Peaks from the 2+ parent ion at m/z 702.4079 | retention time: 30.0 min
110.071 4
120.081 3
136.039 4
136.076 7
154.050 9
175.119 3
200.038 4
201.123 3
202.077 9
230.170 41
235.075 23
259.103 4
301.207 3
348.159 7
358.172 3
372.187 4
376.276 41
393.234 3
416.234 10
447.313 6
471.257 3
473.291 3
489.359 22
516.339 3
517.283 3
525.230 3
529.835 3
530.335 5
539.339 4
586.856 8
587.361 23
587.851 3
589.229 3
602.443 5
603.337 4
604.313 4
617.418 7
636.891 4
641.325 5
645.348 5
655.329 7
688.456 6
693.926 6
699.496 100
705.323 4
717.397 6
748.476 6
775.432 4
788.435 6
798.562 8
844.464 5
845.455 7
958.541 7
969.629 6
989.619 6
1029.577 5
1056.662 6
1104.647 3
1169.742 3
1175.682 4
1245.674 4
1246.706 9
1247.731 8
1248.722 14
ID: SM[+15.9949]LSGNVPILK[+229.1629]
Confidence in the match: near certain, 99%
Formula: C59[13C]4H111N14[15N]O18S | Precursor mass error: -3.2 ppm | Explained intensity: 52% | Observed mass: 1402.801 Da | Order not shown by the fragments: S1-M2, G5-N6
Peaks accounted for: {"internal-LS": 201.123, "intact tag": 230.170, "b2": 235.075, "internal-SGN": 259.103, "b3": 348.159, "internal-SGNV": 358.172, "internal-LSGN": 372.187, "y1": 376.276, "y2": 489.359, "b6-NH3": 589.229, "y3": 602.443, "b7-CH4SO": 641.325, "y4": 699.496, "b7": 705.323, "y5": 798.562, "y7": 969.629, "y8": 1056.662, "y9": 1169.742}

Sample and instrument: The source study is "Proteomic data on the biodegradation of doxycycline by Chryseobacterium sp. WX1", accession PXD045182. Sample source (organism): Chryseobacterium sp. P567. Sample conditions: strain: WX1; material: cells; time: 24 h; medium: doxycycline degradation medium. Protease for the digest: trypsin. The instrument was Orbitrap Exploris 480, and the fragmentation method was HCD.